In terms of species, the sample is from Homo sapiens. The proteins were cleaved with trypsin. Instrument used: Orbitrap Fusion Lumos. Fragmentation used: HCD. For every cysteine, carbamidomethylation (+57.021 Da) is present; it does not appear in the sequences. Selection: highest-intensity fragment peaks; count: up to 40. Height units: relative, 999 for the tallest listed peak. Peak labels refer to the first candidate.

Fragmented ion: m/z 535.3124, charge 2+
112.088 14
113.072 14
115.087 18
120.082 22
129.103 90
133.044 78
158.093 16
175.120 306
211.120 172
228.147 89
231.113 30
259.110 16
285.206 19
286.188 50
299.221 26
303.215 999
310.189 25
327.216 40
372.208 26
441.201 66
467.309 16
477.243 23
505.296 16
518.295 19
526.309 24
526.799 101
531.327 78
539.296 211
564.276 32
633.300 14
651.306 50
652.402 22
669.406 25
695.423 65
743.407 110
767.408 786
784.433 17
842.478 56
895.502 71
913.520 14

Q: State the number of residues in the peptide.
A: Number of residues: 9.

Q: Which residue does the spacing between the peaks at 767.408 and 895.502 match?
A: The observed gap, 128.094, agrees with the residue mass of lysine (K), 128.095.

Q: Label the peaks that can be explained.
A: 303.215 (y2); 767.408 (b7); 175.120 (y1); 539.296 (b5); 211.120 (b2-NH3); 743.407 (y6); 526.799 (prec-NH3^2); 228.147 (b2); 531.327 (y4); 895.502 (b8); 441.201 (int. PDLD); 842.478 (y7); 286.188 (y2-NH3); 327.216 (b3); 372.208 (y6^2); 299.221 (a3); 310.189 (b3-NH3); 526.309 (prec-H2O^2); 285.206 (y2-H2O); 158.093 (y1-NH3); 112.088 (immonium R-NH3)

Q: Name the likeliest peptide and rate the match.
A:
  ARVPDLDKR (secure, 99%)

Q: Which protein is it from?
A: Gamma-aminobutyric acid receptor-associated protein-like 1 (GABARAPL1, Q9H0R8), residues 39 to 47.

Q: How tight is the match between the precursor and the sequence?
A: The theoretical value, m/z 535.3093, yields a relative error of +5.8 ppm.

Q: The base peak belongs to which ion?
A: The signal at m/z 303.215 is annotated y2: the last 2 residues (KR), charge 1+.